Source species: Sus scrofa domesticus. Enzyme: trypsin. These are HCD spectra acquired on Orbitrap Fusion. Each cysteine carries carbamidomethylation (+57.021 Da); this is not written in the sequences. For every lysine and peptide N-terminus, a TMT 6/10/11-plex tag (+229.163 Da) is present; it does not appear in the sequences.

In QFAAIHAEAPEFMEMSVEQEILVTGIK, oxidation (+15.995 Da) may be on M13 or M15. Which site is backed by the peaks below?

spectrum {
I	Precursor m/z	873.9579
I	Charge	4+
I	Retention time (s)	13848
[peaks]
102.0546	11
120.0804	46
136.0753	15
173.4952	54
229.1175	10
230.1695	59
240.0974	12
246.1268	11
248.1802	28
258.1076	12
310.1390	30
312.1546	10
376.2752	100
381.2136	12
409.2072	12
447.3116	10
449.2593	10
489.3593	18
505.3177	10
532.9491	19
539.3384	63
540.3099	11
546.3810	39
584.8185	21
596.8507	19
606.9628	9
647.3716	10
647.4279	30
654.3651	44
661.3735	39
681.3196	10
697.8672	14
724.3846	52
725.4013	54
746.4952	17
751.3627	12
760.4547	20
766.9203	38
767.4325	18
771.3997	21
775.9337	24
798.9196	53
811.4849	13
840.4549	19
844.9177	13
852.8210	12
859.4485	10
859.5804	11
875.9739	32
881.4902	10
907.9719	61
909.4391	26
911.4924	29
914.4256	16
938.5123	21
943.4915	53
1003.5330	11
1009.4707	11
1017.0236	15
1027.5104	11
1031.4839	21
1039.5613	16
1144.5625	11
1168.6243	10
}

M13 is the modified position, so the peptide reads QFAAIHAEAPEFM[Oxidation]EMSVEQEILVTGIK. ion(s): b13++ at 844.9177 and b14++ at 909.4391 | fits: M13 | does not fit: M15.

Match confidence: high
Fragment annotation: 376.2752: y1 | 230.1695: cleaved tag | 120.0804: immonium F | 546.3810: y3 | 647.4279: y4 | 909.4391: b14++ | 584.8185: b9++ | 771.3997: b12++ | 760.4547: b5 | 489.3593: y2 | 746.4952: y5 | 697.8672: b11++ | 844.9177: b13++ | 859.5804: y6 | 1009.4707: b16-H2O++ | 102.0546: immonium E | 647.3716: b4 | 1168.6243: b9 | 449.2593: b6++